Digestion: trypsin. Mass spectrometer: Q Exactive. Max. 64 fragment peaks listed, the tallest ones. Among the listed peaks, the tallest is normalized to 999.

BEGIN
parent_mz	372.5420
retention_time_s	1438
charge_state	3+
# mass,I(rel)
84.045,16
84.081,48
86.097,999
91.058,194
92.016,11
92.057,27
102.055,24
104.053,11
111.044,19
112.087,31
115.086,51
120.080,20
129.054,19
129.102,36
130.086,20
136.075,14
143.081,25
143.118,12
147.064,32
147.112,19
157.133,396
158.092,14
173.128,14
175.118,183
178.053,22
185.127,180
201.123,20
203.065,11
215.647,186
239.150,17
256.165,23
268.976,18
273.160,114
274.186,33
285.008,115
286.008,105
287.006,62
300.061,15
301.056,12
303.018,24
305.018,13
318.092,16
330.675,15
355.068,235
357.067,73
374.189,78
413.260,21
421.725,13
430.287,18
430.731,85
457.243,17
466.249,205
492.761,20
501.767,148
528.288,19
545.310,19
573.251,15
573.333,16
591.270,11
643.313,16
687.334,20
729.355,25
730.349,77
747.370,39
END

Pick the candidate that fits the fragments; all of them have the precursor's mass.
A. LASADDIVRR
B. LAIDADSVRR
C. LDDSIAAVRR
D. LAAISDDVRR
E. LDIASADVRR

Choice D, LAAISDDVRR. b and y ion matches: 7 for A, 6 for B, 4 for C, 13 for D and 6 for E.

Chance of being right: 99%
Fragment assignments: 86.10 [immonium L/I], 112.09 [immonium R-17], 115.09 [internal-AA-28], 143.08 [internal-AA], 157.13 [a2], 158.09 [y1-17], 173.13 [internal-IS-28], 175.12 [y1], 185.13 [b2], 201.12 [internal-IS], 203.07 [internal-SD], 215.65 [y3^2+], 256.17 [b3], 273.16 [y4^2+], 318.09 [internal-SDD], 330.68 [y5^2+], 374.19 [y6^2+], 413.26 [y3-17], 421.73 [y7-18^2+], 430.29 [y3], 430.73 [y7^2+], 457.24 [y8-18^2+], 466.25 [y8^2+], 492.76 [y9-18^2+], 501.77 [y9^2+], 528.29 [y4-17], 545.31 [y4], 643.31 [y5-17], 729.36 [y6-18], 730.35 [y6-17], 747.37 [y6]